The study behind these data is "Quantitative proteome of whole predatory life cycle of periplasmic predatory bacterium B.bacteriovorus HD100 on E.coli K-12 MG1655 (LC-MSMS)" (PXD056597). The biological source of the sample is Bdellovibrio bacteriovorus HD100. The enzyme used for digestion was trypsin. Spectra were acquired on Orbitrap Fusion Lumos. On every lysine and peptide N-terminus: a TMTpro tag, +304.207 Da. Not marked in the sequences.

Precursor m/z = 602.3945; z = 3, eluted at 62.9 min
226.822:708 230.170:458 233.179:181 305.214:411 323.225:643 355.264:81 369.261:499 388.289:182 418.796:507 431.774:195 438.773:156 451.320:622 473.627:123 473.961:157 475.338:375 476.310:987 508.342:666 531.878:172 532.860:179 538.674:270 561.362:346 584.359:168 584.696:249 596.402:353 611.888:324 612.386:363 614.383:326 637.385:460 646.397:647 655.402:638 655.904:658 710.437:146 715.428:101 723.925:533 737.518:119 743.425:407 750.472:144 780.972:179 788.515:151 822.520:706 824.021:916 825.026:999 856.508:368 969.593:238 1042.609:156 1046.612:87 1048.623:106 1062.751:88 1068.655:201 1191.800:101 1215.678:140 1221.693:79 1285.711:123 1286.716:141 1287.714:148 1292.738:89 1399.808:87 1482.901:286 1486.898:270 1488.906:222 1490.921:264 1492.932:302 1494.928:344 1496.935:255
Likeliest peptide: KVIIEYK (prob. 0.99)
Modified residues: only the fixed ones
Monoisotopic mass: 1804.1644 Da
Mass error: -1.5 ppm
Backbone bonds with an ion: 6 of 6
From protein: Elongation factor 4 (lepA, P60930)
Position in protein: 441-447
Observed mass: 1804.162 Da
Annotated peaks:
226.822 708 ?
230.170 458 ?
233.179 181 ?
305.214 411 tag ion
323.225 643 ?
355.264 81 ?
369.261 499 b1^2+
388.289 182 ?
418.796 507 b2^2+
431.774 195 ?
438.773 156 ?
451.320 622 y1
473.627 123 ?
473.961 157 ?
475.338 375 b3^2+
476.310 987 ?
508.342 666 ?
531.878 172 b4^2+
532.860 179 ?
538.674 270 ?
561.362 346 ?
584.359 168 ?
584.696 249 ?
596.402 353 b5^2+
611.888 324 ?
612.386 363 ?
614.383 326 y2
637.385 460 ?
646.397 647 ?
655.402 638 ?
655.904 658 ?
710.437 146 ?
715.428 101 ?
723.925 533 ?
737.518 119 b1
743.425 407 y3
750.472 144 ?
780.972 179 ?
788.515 151 ?
822.520 706 ?
824.021 916 ?
825.026 999 ?
856.508 368 y4
969.593 238 y5
1042.609 156 ?
1046.612 87 ?
1048.623 106 ?
1062.751 88 b4
1068.655 201 y6
1191.800 101 b5
1215.678 140 ?
1221.693 79 ?
1285.711 123 ?
1286.716 141 ?
1287.714 148 ?
1292.738 89 ?
1399.808 87 ?
1482.901 286 ?
1486.898 270 ?
1488.906 222 ?
1490.921 264 ?
1492.932 302 ?
1494.928 344 ?
1496.935 255 ?